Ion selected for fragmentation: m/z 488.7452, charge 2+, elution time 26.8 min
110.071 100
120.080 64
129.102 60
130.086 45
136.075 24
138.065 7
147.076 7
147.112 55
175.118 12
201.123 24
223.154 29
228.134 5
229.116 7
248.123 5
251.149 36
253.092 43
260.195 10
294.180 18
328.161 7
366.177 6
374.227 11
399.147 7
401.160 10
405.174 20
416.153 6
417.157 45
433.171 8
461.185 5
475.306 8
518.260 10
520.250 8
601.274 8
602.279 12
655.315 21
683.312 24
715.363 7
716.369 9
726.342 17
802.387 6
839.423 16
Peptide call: HLT(-18.01)DAYFK 0.50; or HLTD(-18.01)AYFK 0.40
Taxon: Homo sapiens
Observed mass: 975.476 Da
Matched peaks for the leading candidate: 110.07 -> immonium H, 120.08 -> immonium F, 129.10 -> y1-H2O, 130.09 -> y1-NH3, 136.08 -> immonium Y, 147.11 -> y1, 223.15 -> a2, 251.15 -> b2, 294.18 -> y2, 433.17 -> T(-18.01)DAY internal, 520.25 -> b5, 655.32 -> a6, 683.31 -> b6, 726.34 -> y6, 839.42 -> y7

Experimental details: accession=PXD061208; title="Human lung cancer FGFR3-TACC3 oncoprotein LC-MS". The sample is from Homo sapiens. The digest was prepared with trypsin. Instrument: Orbitrap Exploris 480 (fragmentation by HCD).